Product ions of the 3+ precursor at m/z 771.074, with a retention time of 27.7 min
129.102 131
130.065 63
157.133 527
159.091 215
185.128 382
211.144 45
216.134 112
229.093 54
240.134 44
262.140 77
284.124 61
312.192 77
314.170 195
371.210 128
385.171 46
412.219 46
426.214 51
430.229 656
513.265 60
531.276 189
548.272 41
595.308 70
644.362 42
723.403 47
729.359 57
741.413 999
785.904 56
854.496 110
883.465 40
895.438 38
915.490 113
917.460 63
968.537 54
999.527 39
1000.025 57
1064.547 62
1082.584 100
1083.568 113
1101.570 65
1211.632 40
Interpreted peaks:
| m/z | ion |
|---|---|
| 129.102 | y1-18 |
| 157.133 | a2 |
| 159.091 | immonium W |
| 185.128 | b2 |
| 211.144 | LP internal |
| 216.134 | SK internal |
| 229.093 | NN internal |
| 240.134 | PAA internal |
| 262.140 | y2 |
| 284.124 | PAD internal |
| 312.192 | PLT internal |
| 314.170 | b3 |
| 371.210 | y7(2+) |
| 385.171 | TPAD internal |
| 412.219 | y4-18 |
| 426.214 | PAAW internal |
| 430.229 | y4 |
| 513.265 | y5-18 |
| 531.276 | y5 |
| 548.272 | b5 |
| 595.308 | PLTPAD internal |
| 644.362 | y6 |
| 723.403 | y7-18 |
| 729.359 | b13(2+) |
| 741.413 | y7 |
| 785.904 | b14(2+) |
| 854.496 | y8 |
| 915.490 | b9 |
| 968.537 | y9 |
| 999.527 | y18(2+) |
| 1000.025 | y18(2+) isotope |
| 1082.584 | y10 |
| 1083.568 | b10-18 |
| 1101.570 | b10 |
Peptide matches:
#1 ALEFSKPAAWQNNLPLTPADK, 99%
Modifications: none
Monoisotopic mass: 2310.2008 Da
Bonds covered: 13 of 20
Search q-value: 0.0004
Protein: Protein-methionine-sulfoxide reductase catalytic subunit MsrP (msrP, Q8XB74)
Location: 63-83
Measured neutral mass: 2310.200 Da

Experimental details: The specimen is from Escherichia coli. Protease used: trypsin. Note that the instrument was Orbitrap Astral.